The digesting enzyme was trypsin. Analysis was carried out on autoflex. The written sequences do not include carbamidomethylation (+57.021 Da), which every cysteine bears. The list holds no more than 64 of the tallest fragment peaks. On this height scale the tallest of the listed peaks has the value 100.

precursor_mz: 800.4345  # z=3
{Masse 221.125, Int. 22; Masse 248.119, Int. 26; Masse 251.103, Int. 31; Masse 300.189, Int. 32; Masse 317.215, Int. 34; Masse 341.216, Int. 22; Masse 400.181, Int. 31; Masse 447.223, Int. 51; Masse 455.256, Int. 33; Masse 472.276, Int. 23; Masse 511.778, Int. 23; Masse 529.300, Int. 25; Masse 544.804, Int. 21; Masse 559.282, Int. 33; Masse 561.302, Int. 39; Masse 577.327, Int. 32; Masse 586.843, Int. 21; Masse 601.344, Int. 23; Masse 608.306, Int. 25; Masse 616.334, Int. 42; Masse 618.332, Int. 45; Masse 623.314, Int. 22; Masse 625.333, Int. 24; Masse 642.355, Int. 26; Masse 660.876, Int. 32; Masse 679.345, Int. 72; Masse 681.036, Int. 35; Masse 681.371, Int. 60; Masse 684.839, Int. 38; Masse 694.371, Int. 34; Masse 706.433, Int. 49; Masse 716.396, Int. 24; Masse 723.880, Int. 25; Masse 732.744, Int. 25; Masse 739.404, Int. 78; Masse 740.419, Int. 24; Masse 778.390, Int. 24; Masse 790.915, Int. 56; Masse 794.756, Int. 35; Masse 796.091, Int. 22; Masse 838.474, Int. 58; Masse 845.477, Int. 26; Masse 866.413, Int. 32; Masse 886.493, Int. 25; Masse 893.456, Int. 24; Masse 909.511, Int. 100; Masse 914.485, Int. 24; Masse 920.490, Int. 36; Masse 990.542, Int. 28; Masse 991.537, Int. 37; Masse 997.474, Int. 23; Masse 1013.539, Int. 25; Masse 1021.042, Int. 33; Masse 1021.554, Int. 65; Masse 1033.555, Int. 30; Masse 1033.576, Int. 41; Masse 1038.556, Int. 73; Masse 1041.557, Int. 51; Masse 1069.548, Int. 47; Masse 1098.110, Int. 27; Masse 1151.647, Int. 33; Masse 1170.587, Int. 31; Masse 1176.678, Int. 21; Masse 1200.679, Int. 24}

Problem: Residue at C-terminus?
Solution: K (lysine).

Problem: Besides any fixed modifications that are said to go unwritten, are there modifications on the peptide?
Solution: None to report.

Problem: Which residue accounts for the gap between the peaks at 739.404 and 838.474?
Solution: The interval measures 99.070 and matches valine (V), residue mass 99.068.

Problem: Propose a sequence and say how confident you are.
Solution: GFIEIKPTFSQLEAVNLHEVK, 0.99

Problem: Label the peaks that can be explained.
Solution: b4 (447.223); y8(2+) (455.256); b12(2+) (681.371); y6 (739.404); parent-17(3+) (794.756); y7 (838.474); b8 (886.493); y8 (909.511); y16(2+) (920.490); b9 (1033.576); y9 (1038.556); y18(2+) (1041.557); y19(2+) (1098.110); y10 (1151.647)